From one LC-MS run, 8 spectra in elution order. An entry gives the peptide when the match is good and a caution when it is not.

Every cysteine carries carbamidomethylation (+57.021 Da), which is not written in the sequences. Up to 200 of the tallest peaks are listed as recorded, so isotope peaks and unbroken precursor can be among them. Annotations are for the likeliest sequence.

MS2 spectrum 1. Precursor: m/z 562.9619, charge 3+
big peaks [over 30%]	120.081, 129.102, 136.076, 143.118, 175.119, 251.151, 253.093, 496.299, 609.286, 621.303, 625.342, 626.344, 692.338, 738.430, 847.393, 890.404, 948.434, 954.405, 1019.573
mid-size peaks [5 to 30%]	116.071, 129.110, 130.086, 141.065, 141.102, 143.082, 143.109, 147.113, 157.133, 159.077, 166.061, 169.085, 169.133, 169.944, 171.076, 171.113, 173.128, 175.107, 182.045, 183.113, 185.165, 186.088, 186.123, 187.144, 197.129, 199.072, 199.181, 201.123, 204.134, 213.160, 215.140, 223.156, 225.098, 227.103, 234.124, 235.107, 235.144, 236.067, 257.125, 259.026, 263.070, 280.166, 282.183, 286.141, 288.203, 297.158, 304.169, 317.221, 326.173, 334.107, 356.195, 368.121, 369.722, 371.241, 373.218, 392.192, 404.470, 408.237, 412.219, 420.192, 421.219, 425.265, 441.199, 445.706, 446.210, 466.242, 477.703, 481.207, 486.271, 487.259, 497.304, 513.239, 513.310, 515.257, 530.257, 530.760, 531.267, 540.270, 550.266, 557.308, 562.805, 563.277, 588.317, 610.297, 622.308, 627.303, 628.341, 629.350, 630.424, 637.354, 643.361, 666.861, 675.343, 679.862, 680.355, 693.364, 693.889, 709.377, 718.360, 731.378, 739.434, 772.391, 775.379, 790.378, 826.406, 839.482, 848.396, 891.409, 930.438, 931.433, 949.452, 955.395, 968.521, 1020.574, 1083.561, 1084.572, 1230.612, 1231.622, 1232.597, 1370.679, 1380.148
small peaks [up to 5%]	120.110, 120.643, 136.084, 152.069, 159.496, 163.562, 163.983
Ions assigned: 175.119: y1 | 288.203: y2 | 425.265: y3 | 496.299: y4 | 625.342: y5 | 738.430: y6 | 369.722: y6++ | 839.482: y7 | 968.521: y8 | 1083.561: y9 | 1230.612: y10 | 679.862: y11++ | 772.391: y13++ | 143.082: b2 | 257.125: b3 | 718.360: b7 | 847.393: b8 | 948.434: b9 | 408.237: y3-NH3 | 304.169: y5-H2O++ | 930.438: b9-H2O | 120.081: imm(F) | 497.304: y4 M+1 | 626.344: y5 M+1 | 739.434: y6 M+1 | 848.396: b8 M+1 | 931.433: b9-H2O M+1 | 1084.572: y9 M+1 | 1231.622: y10 M+1
Sequence: AANAKFDETIEAHLR at M+1
Estimated probability: 0.99
Modifications: none
Formula: C73H116N22O24
Matched intensity: 29%
Bond coverage: 13 of 14
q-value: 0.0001

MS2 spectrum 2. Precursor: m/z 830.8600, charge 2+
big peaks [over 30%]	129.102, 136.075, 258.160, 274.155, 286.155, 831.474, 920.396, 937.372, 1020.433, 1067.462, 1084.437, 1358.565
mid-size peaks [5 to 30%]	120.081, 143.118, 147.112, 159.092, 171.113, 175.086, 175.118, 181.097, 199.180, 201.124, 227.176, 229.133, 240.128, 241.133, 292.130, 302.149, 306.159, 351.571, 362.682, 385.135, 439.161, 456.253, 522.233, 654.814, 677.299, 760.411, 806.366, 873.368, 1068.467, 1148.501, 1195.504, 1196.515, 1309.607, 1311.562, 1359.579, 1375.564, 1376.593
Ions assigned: 175.118: y1 | 522.233: y4 | 937.372: y8 | 1084.437: y9 | 1375.564: y11 | 286.155: b2 | 873.368: y8-CH4SO | 1020.433: y9-CH4SO | 1148.501: y10-CH4SO | 1311.562: y11-CH4SO | 258.160: a2 | 120.081: imm(F) | 136.075: imm(Y) | 159.092: imm(W)
Sequence: WVYQFNEGN(deam)AEM(ox)R
Estimated probability: 0.50
Close rivals: WVYQFN(deam)EGNAEM(ox)R, 0.15

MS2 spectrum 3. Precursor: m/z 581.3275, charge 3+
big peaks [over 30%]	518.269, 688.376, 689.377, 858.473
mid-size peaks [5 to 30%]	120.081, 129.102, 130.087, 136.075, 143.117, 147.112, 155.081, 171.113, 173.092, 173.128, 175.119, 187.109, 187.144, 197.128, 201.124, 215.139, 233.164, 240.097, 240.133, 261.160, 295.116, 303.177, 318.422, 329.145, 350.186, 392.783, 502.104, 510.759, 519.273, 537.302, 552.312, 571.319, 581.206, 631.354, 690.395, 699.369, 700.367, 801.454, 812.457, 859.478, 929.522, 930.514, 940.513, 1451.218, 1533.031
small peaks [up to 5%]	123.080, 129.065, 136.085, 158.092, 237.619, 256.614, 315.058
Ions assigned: 175.119: y1 | 303.177: y2 | 518.269: y4 | 631.354: y5 | 688.376: y6 | 801.454: y7 | 858.473: y8 | 929.522: y9 | 171.113: b2 | 571.319: b6 | 699.369: b7 | 812.457: b8 | 940.513: b10 | 158.092: y1-NH3 | 143.117: a2 | 129.065: int(AG) | 155.081: int(TA-H2O) | 173.092: int(TA) | 173.128: int(VT-CO) | 187.144: int(IT-CO) | 197.128: int(IT-H2O) | 201.124: int(VT) | 215.139: int(IT) | 329.145: int(AEQ) | 519.273: y4 M+1 | 689.377: y6 M+1 | 700.367: b7 M+1 | 859.478: y8 M+1
Sequence: IGVTAEQIAGIGITNQR at M+1
Estimated probability: 0.99
Modifications: none
Formula: C74H129N23O25
Matched intensity: 67%
Bond coverage: 11 of 16
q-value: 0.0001

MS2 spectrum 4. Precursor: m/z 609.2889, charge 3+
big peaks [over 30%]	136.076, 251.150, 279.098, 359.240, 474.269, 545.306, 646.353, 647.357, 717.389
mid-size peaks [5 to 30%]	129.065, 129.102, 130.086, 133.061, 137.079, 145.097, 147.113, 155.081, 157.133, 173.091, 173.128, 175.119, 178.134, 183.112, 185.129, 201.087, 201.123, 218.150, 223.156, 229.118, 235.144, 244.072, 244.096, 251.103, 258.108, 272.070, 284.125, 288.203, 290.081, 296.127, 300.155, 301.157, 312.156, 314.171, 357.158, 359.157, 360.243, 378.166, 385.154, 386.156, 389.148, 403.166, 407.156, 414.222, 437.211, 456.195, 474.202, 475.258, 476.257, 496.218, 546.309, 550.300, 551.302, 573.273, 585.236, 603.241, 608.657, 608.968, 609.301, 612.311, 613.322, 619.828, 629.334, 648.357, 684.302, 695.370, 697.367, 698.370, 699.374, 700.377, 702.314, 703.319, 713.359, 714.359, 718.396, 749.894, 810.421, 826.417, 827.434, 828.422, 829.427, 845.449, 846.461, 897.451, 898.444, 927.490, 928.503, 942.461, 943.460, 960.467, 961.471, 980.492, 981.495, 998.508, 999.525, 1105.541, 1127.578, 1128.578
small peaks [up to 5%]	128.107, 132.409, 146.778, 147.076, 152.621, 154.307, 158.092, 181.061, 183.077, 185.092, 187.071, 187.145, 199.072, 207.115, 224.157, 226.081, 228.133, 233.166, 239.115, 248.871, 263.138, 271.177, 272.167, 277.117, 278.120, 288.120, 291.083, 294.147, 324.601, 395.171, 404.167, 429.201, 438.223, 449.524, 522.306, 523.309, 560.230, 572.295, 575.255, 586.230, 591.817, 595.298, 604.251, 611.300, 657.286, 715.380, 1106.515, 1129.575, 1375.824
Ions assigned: 175.119: y1 | 288.203: y2 | 359.240: y3 | 474.269: y4 | 545.306: y5 | 646.353: y6 | 717.389: y7 | 845.449: y8 | 960.467: y9 | 290.081: b2 | 403.166: b3 | 474.202: b4 | 603.241: b5 | 702.314: b6 | 158.092: y1-NH3 | 271.177: y2-NH3 | 699.374: y7-H2O | 827.434: y8-H2O | 828.422: y8-NH3 | 414.222: y8-H2O++ | 942.461: y9-H2O | 1106.515: y10-NH3 | 272.070: b2-H2O | 385.154: b3-H2O | 456.195: b4-H2O | 585.236: b5-H2O | 684.302: b6-H2O | 145.097: int(AT-CO) | 155.081: int(AT-H2O) | 157.133: int(IA-CO) | 173.091: int(AT) | 183.077: int(AE-H2O) | 185.129: int(IA) | 187.071: int(AD) | 201.087: int(AE) | 201.123: int(EV-CO) | 229.118: int(EV) | 235.144: int(VY-CO) | 251.103: int(YD-CO) | 258.108: int(ADA) | 263.138: int(VY) | 279.098: int(YD) | 288.120: int(TAD) | 300.155: int(AEV) | 314.171: int(IAE) | 359.157: int(ATAD) | 378.166: int(VYD) | 407.156: int(YDQ) | 136.076: imm(Y) | 137.079: imm(Y) M+1 | 291.083: b2 M+1 | 301.157: int(AEV) M+1 | 360.243: y3 M+1 | 386.156: b3-H2O M+1 | 404.167: b3 M+1 | 546.309: y5 M+1 | 647.357: y6 M+1 | 648.357: y6 M+2 | 700.377: y7-H2O M+1 | 703.319: b6 M+1 | 718.396: y7 M+1 | 829.427: y8-NH3 M+1 | 943.460: y9-H2O M+1 | 961.471: y9 M+1
Sequence: ECIAEVYDQATADAIR at M+1
Estimated probability: 0.99
Modifications: only the fixed ones
Formula: C76H121N21O29S
Matched intensity: 61%
Bond coverage: 14 of 15
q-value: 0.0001

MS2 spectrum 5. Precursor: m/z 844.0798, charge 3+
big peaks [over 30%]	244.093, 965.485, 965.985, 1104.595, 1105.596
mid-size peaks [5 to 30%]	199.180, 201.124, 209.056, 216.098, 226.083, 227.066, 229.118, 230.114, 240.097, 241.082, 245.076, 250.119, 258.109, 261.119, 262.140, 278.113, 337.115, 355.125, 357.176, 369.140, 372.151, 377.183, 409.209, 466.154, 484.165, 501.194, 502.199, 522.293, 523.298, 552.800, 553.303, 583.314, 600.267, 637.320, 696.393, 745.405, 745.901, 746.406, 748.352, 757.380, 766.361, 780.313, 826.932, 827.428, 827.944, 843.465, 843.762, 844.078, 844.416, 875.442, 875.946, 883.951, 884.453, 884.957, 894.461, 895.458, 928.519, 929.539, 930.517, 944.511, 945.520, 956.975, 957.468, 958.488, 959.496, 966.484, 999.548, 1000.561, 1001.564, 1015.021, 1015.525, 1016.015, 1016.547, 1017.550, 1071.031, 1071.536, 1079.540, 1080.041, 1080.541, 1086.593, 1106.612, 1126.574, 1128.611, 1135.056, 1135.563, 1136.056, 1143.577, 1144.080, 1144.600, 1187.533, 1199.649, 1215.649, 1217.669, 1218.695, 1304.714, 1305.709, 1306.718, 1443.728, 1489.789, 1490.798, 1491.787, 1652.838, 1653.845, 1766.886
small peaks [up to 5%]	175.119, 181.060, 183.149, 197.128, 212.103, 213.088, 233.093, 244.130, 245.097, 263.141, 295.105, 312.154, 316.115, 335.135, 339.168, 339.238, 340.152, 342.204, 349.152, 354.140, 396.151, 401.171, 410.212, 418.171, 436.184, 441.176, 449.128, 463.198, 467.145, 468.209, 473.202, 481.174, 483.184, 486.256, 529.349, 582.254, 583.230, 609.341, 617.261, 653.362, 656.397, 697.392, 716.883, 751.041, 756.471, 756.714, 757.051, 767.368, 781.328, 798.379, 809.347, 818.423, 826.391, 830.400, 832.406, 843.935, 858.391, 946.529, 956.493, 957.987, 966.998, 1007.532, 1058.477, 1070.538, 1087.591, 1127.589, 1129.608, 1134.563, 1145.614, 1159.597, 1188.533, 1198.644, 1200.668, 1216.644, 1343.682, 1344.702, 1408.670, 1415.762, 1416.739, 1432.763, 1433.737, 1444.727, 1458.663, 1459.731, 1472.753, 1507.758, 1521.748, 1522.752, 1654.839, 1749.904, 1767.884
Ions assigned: 262.140: y2 | 409.209: y3 | 522.293: y4 | 637.320: y5 | 766.361: y6 | 894.461: y7 | 1007.532: y8 | 1104.595: y9 | 552.800: y9++ | 1217.669: y10 | 609.341: y10++ | 1304.714: y11 | 1432.763: y12 | 716.883: y12++ | 1489.789: y13 | 745.405: y13++ | 1652.838: y14 | 826.932: y14++ | 1766.886: y15 | 883.951: y15++ | 965.485: y16++ | 1015.021: y17++ | 1079.540: y18++ | 1143.577: y19++ | 244.093: b2 | 372.151: b3 | 501.194: b4 | 600.267: b5 | 244.130: y2-H2O | 748.352: y6-H2O | 1086.593: y9-H2O | 1472.753: y13-NH3 | 818.423: y14-NH3++ | 875.442: y15-NH3++ | 956.975: y16-NH3++ | 1070.538: y18-H2O++ | 1071.031: y18-NH3++ | 1135.056: y19-NH3++ | 226.083: b2-H2O | 227.066: b2-NH3 | 354.140: b3-H2O | 355.125: b3-NH3 | 483.184: b4-H2O | 484.165: b4-NH3 | 582.254: b5-H2O | 583.230: b5-NH3 | 216.098: a2 | 473.202: a4 | 201.124: int(SL) | 229.118: int(EV) | 230.114: int(QE-CO) | 240.097: int(QE-H2O) | 245.076: int(ED) | 250.119: int(YN-CO) | 258.109: int(QE) | 263.141: int(VY) | 278.113: int(YN) | 335.135: int(NYG) | 339.168: int(QEV-H2O) | 339.238: int(PIK) | 349.152: int(YGQ) | 357.176: int(QEV) | 377.183: int(VYN) | 436.184: int(YGQS) | 441.176: int(YNY) | 463.198: int(NYGQ) | 486.256: int(IKED) | 696.393: int(PIKEDI) | 245.097: b2 M+1 | 410.212: y3 M+1 | 502.199: b4 M+1 | 523.298: y4 M+1 | 553.303: y9++ M+1 | 697.392: int(PIKEDI) M+1 | 745.901: y13++ M+1 | 746.406: y13++ M+2 | 767.368: y6 M+1 | 827.428: y14++ M+1 | 875.946: y15-NH3++ M+1 | 884.453: y15++ M+1 | 884.957: y15++ M+2 | 895.458: y7 M+1 | 965.985: y16++ M+1 | 966.484: y16++ M+2 | 1015.525: y17++ M+1 | 1071.536: y18-NH3++ M+1 | 1080.041: y18++ M+1 | 1080.541: y18++ M+2 | 1087.591: y9-H2O M+1 | 1105.596: y9 M+1 | 1135.563: y19-NH3++ M+1 | 1136.056: y19-NH3++ M+2 | 1144.080: y19++ M+1 | 1305.709: y11 M+1 | 1306.718: y11 M+2 | 1490.798: y13 M+1 | 1653.845: y14 M+1 | 1654.839: y14 M+2 | 1767.884: y15 M+1
Sequence: DQQEVYNYGQSLPIKEDIFDK at M+1
Estimated probability: 0.99
Modifications: none
Formula: C113H169N27O39
Matched intensity: 68%
Bond coverage: 18 of 20
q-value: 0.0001

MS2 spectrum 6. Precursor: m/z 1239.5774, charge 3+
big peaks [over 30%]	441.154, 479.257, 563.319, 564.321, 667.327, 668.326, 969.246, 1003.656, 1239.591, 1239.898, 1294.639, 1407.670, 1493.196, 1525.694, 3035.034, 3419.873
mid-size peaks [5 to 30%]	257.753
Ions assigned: 563.319: y5 | 479.257: b4 | 667.327: b6 | 1407.670: b13 | 441.154: int(HDGM) | 564.321: y5 M+1 | 668.326: b6 M+1
Sequence: LLHDGMPSTEVNLKDAAAGENFEWTDM(ox)YPTFAK at M+2
Estimated probability: 0.35
Close rivals: LLHDGMPSTEVNLKDAAAGENFEW(ox)TDMYPTFAK at M+2, 0.10; LLHDGMPSTEVNLKDAAAGEN(deam)FEWTDM(ox)YPTFAK at M+1, 0.05

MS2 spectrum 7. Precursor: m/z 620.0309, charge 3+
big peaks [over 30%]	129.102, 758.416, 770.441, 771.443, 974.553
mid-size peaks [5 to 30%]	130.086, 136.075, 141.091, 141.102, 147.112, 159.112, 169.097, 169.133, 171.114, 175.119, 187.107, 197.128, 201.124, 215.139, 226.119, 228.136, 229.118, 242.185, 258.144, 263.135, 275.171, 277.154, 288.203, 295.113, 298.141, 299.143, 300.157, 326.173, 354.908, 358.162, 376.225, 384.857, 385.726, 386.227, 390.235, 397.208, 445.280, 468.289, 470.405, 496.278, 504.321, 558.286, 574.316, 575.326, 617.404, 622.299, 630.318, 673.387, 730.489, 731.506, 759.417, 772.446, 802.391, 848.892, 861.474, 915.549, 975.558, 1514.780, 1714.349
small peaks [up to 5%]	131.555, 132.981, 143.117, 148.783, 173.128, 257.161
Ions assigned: 147.112: y1 | 275.171: y2 | 445.280: y4 | 574.316: y5 | 673.387: y6 | 770.441: y7 | 385.726: y7++ | 242.185: b2 | 504.321: b4 | 617.404: b5 | 730.489: b6 | 974.553: b8 | 129.102: y1-H2O | 130.086: y1-NH3 | 257.161: y2-H2O | 258.144: y2-NH3 | 300.157: int(VEA) | 326.173: int(DIP) | 358.162: int(LED) | 376.225: int(VYL) | 397.208: int(PVEA) | 496.278: int(PVEAV) | 136.075: imm(Y) | 386.227: y7++ M+1 | 771.443: y7 M+1 | 772.446: y7 M+2 | 975.558: b8 M+1
Sequence: LKVYLLEDIPVEAVQK at M+1
Estimated probability: 0.99
Modifications: none
Formula: C87H145N19O25
Matched intensity: 58%
Bond coverage: 11 of 15
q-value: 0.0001

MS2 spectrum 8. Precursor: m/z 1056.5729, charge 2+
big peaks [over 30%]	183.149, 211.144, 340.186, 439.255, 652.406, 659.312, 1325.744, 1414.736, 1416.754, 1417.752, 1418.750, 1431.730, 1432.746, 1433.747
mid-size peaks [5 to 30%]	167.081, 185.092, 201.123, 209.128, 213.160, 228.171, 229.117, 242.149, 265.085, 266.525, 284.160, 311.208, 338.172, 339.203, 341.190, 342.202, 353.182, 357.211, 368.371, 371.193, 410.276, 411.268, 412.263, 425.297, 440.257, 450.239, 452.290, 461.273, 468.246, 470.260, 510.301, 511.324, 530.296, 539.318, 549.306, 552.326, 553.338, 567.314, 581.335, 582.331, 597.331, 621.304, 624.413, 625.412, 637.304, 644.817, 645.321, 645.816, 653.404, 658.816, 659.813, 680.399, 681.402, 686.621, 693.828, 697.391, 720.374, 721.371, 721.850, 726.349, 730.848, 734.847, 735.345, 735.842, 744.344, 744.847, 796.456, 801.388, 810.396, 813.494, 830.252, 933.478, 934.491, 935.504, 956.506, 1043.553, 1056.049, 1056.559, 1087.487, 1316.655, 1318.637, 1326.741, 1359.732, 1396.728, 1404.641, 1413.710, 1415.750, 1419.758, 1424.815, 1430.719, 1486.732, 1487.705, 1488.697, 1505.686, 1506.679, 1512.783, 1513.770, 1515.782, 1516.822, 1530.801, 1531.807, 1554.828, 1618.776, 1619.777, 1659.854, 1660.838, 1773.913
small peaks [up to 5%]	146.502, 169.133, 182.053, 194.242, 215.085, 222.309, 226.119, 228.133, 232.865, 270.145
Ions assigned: 461.273: y5 | 621.304: y6 | 720.374: y7 | 933.478: y9 | 1432.746: y14 | 1531.807: y15 | 1660.838: y16 | 1773.913: y17 | 242.149: b3 | 339.203: b4 | 452.290: b5 | 581.335: b6 | 680.399: b7 | 1414.736: y14-H2O | 311.208: a4 | 553.338: a6 | 652.406: a7 | 653.404: a7 M+1 | 681.402: b7 M+1 | 721.371: y7 M+1 | 1415.750: y14-H2O M+1 | 1433.747: y14 M+1
Sequence: AGLPIEVP(ox)ATTINVVCGSGLK
Estimated probability: 0.35

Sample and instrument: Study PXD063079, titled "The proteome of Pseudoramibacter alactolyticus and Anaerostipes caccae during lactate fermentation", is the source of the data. Species listed for the study: Anaerostipes caccae and Pseudoramibacter alactolyticus. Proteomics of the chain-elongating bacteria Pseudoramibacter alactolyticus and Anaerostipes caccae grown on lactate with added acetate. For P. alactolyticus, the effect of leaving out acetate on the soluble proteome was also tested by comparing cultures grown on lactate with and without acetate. Sample conditions: material: cells; time: mid-exponential phase. Enzyme used for proteolysis: trypsin. Instrument used: Q Exactive. Fragmentation used: HCD.